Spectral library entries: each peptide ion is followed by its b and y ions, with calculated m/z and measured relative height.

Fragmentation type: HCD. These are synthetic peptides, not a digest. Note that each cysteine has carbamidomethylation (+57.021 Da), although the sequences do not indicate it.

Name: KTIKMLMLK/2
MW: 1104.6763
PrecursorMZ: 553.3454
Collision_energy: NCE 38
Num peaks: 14
147.113 999 y1+
230.150 82 b2+
260.197 461 y2+
343.234 121 b3+
391.237 228 y3+
471.329 104 b4+
602.369 62 b5+
635.362 299 y5+
715.453 95 b6+
763.457 396 y6+
846.494 201 b7+
876.541 249 y7+
959.578 101 b8+
977.589 290 y8+

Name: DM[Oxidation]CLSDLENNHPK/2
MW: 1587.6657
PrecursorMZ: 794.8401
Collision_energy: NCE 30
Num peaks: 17
244.166 360 y2+
263.070 409 b2+
381.224 50 y3+
423.100 417 b3+
495.267 31 y4+
536.184 31 b4+
609.310 111 y5+
623.216 29 b5+
663.809 122 y11++
737.327 77 y12++
738.353 230 y6+
851.437 252 y7+
966.464 274 y8+
1053.496 999 y9+
1166.580 316 y10+
1326.611 236 y11+
1345.515 38 b11+

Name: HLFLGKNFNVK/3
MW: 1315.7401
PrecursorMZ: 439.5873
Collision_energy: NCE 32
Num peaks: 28
147.113 399 y1+
246.181 175 y2+
251.150 999 b2+
254.150 4 y4++
348.713 19 b6++
360.224 178 y3+
375.219 63 y6++
398.219 605 b3+
403.730 75 y7++
405.735 49 b7++
460.272 95 y8++
479.269 67 b8++
507.293 291 y4+
511.303 163 b4+
533.806 120 y9++
536.290 49 b9++
568.324 231 b5+
585.825 12 b10++
590.348 58 y10++
621.336 512 y5+
696.419 70 b6+
749.430 66 y6+
806.452 231 y7+
810.462 13 b7+
919.536 81 y8+
957.531 10 b8+
1066.604 4 y9+
1071.573 6 b9+

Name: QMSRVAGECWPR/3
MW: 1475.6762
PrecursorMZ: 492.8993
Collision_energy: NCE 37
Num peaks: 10
175.119 999 y1+
272.172 717 y2+
458.251 321 y3+
609.296 570 y10++
618.282 516 y4+
674.816 251 y11++
747.324 104 y5+
804.346 398 y6+
875.383 168 y7+
974.451 98 y8+

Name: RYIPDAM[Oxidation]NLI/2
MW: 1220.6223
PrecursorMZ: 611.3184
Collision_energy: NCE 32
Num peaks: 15
132.102 178 y1+
245.186 102 y2+
320.172 115 b2+
323.171 46 b5++
358.690 129 b6++
432.208 195 b7++
433.256 920 b3+
489.229 80 b8++
545.771 122 b9++
645.336 546 b5+
716.373 759 b6+
789.381 69 y7+
863.408 546 b7+
977.451 999 b8+
1090.535 130 b9+

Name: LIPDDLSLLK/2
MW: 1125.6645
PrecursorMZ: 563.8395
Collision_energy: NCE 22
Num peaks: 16
147.113 3 y1+
227.175 170 b2+
260.197 2 y2+
373.281 1 y3+
439.255 1 b4+
450.755 999 y8++
460.313 2 y4+
507.298 9 y9++
554.282 1 b5+
573.397 3 y5+
688.424 7 y6+
754.398 5 b7+
803.451 8 y7+
867.482 1 b8+
900.504 464 y8+
1013.588 1 y9+

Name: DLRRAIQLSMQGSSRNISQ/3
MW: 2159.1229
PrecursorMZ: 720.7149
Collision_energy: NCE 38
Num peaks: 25
147.076 999 y1+
229.118 144 b2+
234.108 469 y2+
271.164 198 b4++
306.682 72 b5++
347.193 43 y3+
363.224 149 b6++
385.219 66 b3+
427.254 195 b7++
483.796 63 b8++
527.312 249 b9++
592.832 128 b10++
617.337 63 y5+
656.861 246 b11++
685.372 107 b12++
704.369 80 y6+
725.442 69 b6+
728.888 175 b13++
772.404 117 b14++
791.401 125 y7+
848.422 737 y8+
888.463 66 y16++
976.481 404 y9+
1107.521 224 y10+
1194.553 193 y11+

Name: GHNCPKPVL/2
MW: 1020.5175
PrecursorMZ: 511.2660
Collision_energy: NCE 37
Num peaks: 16
132.102 39 y1+
195.088 999 b2+
231.170 77 y2+
309.131 260 b3+
328.223 311 y3+
347.658 31 b6++
396.185 153 b7++
445.719 30 b8++
456.318 52 y4+
469.161 392 b4+
482.755 23 y8++
553.371 97 y5+
566.214 67 b5+
694.309 108 b6+
713.401 43 y6+
827.444 70 y7+

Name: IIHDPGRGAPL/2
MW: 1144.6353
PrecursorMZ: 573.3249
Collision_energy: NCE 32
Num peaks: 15
132.102 8 y1+
227.175 28 b2+
229.155 104 y2+
364.234 119 b3+
459.251 28 b9++
460.241 754 y9++
479.261 78 b4+
507.778 20 b10++
516.783 120 y10++
570.336 16 y6+
667.389 999 y7+
782.416 238 y8+
917.495 57 b9+
919.474 174 y9+
1032.558 11 y10+

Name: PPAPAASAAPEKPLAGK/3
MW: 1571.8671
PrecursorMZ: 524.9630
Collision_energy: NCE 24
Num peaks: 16
147.113 165 y1+
204.134 126 y2+
266.150 45 b3+
420.253 999 y8++
455.771 150 y9++
485.308 144 y5+
505.277 99 b6+
592.309 147 b7+
613.403 79 y6+
654.370 222 y14++
663.346 397 b8+
689.888 172 y15++
734.383 554 b9+
738.414 356 y16++
742.446 83 y7+
839.499 613 y8+